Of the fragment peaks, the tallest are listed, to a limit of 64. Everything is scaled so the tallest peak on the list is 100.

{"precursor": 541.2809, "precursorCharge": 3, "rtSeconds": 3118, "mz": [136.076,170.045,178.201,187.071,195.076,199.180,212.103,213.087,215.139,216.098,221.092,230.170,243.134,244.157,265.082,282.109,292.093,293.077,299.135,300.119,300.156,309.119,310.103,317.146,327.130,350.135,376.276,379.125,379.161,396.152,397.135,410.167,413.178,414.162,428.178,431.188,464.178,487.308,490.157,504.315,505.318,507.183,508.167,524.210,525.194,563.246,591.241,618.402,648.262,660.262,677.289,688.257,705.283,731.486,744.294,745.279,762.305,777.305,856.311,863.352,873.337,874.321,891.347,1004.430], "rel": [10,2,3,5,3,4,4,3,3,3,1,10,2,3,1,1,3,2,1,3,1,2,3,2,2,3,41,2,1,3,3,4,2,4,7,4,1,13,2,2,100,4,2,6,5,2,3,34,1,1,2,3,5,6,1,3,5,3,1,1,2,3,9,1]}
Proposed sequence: NPDSQYGELIEK[TMT6plex] - very high
Modified residues: a TMT 6/10/11-plex tag on K12
Molecular formula: C68[13C]4H113N16[15N]O25
Bond coverage: 9 of 11
Organism: Mus musculus
What each peak is:
y1	376.276
y2	505.318
y3	618.402
y4	731.486
b2	212.103
b3	327.130
b4	414.162
b6	705.283
b7	762.305
b8	891.347
b9	1004.430
y2-H2O	487.308
y2-H2O 2+	244.157
b2-NH3	195.076
b3-H2O	309.119
b3-NH3	310.103
b4-H2O	396.152
b4-NH3	397.135
b5-H2O	524.210
b5-NH3	525.194
b6-NH3	688.257
b7-H2O	744.294
b7-NH3	745.279
b8-H2O	873.337
b8-NH3	874.321
a3	299.135
a6	677.289
a8	863.352
internal GE	187.071
internal PD	213.087
internal EL-CO	215.139
internal SQ	216.098
internal YG	221.092
internal EL	243.134
internal PDS-H2O	282.109
internal PDS	300.119
internal GEL	300.156
internal YGE	350.135
internal SQY	379.161
internal PDSQ	428.178
internal PDSQY	591.241
internal PDSQYG	648.262
Imm-Y	136.076
cleaved tag	230.170

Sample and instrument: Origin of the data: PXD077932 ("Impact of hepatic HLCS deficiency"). The sample was sourced from Mus musculus. Experimental condition: run type: fraction series; material: liver; genotype: Hlcs floxed; time: 24 h fasted; tmt mix: eGFP-injected control and iCre-injected Hlcs liver knockout; fraction: 7. Protease: trypsin. The instrument was Orbitrap Fusion Lumos, and the fragmentation method was HCD.